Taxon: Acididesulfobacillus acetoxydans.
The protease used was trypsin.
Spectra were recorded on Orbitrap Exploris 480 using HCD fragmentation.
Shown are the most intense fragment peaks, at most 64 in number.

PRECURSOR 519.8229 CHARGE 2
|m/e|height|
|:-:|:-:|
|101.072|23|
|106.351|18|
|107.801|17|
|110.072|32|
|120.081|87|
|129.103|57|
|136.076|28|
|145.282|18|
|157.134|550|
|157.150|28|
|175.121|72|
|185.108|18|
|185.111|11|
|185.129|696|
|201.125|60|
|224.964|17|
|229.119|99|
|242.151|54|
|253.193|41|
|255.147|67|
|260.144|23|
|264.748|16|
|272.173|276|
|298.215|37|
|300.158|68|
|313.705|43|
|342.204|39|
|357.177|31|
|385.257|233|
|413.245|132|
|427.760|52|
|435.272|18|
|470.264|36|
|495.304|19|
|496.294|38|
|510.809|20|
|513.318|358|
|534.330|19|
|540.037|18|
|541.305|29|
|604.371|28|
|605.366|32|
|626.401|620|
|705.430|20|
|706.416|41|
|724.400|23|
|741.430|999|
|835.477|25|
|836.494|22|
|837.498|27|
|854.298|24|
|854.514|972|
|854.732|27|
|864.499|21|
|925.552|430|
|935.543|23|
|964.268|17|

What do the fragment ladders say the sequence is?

The precursor ion (m/z 519.8229, charge 2+) has a neutral mass of 1037.631 Da.

Starting from water plus a proton (19.018), the y series reads from the C-terminus:
y1 175.121: +156.103 = R
y2 272.173: +97.052 = P
y3 385.257: +113.084 = L/I
y4 513.318: +128.061 = Q
y5 626.401: +113.083 = L/I
y6 741.430: +115.029 = D
y7 854.514: +113.084 = L/I
y8 925.552: +71.038 = A
MH+ exceeds the last y ion by 113.09, corresponding to L/I

Reading from the N-terminal end, the b series starts at a proton (1.007):
b2 185.129: +184.122 = a gap consistent with A + L/I
b3 298.215: +113.086 = L/I
b4 413.245: +115.030 = D

Peptide match LALDLQIPR; calc. mass 1037.623 Da. The ladders do not distinguish L from I.

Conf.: confident, 99%
Ion assignments: 175.121 (y1); 272.173 (y2); 385.257 (y3); 513.318 (y4); 626.401 (y5); 313.705 (y5++); 741.430 (y6); 854.514 (y7); 427.760 (y7++); 925.552 (y8); 185.129 (b2); 298.215 (b3); 413.245 (b4); 255.147 (y2-NH3); 495.304 (y4-H2O); 496.294 (y4-NH3); 724.400 (y6-NH3); 157.134 (a2); 201.125 (internal LD-CO); 229.119 (internal LD); 242.151 (internal LQ); 300.158 (internal ALD); 342.204 (internal LDL); 357.177 (internal DLQ); 470.264 (internal LDLQ); 101.072 (immonium Q)